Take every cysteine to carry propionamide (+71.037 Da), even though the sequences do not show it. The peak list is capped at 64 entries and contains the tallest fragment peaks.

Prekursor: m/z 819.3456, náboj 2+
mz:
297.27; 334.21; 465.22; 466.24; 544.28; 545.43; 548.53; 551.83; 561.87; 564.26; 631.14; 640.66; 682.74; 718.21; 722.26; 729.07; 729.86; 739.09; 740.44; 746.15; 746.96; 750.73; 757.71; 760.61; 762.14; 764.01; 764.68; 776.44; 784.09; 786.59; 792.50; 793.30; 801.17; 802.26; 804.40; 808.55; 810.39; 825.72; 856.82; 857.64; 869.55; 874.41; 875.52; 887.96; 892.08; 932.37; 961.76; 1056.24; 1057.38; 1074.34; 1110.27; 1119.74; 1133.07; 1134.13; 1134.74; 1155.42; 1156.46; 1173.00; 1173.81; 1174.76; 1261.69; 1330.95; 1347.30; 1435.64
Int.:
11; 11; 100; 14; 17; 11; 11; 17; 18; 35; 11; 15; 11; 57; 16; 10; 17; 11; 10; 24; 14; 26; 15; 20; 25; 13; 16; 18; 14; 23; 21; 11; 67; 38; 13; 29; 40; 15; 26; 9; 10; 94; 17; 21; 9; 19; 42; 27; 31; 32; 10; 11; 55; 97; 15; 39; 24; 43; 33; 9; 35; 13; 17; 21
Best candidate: DSCQGDSGGPVVCSGK
Assignment confidence: 0.99
Mods: only the fixed ones | Elemental formula: C63H104N20O27S2 | Calculated monoisotopic mass: 1636.6821 Da | Intensity explained: 42% | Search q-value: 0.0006 | Residues whose order the peaks leave open: Q4-D6, P10-V11, C13-K16
Peak annotations:
m/z 465.22: y4
m/z 874.41: y9
m/z 718.21: y14 2+
m/z 961.76: y10
m/z 810.39: precursor-H2O 2+
m/z 1155.42: b12-H2O
m/z 564.26: y5
m/z 1261.69: y13
m/z 1074.34: b11
m/z 1057.38: b11-NH3
m/z 762.14: y15 2+
m/z 746.15: b7-H2O
m/z 1435.64: y14
m/z 760.61: y7
m/z 544.28: b5-H2O
m/z 875.52: y9 13C
m/z 746.96: b7-H2O 13C
m/z 466.24: y4 13C
m/z 764.01: b7

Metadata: Derived from Desulfovibrio falkowii. Sample details: strain: G11 (DSM 7057); material: cells; medium: heterotrophic (acetate/H2/CO2/sulphate); time: late exponential phase. The sample was digested using trypsin. Tandem mass spectra were obtained on LTQ Orbitrap by means of CID fragmentation. The fragment scans are low resolution (about ±0.5 m/z).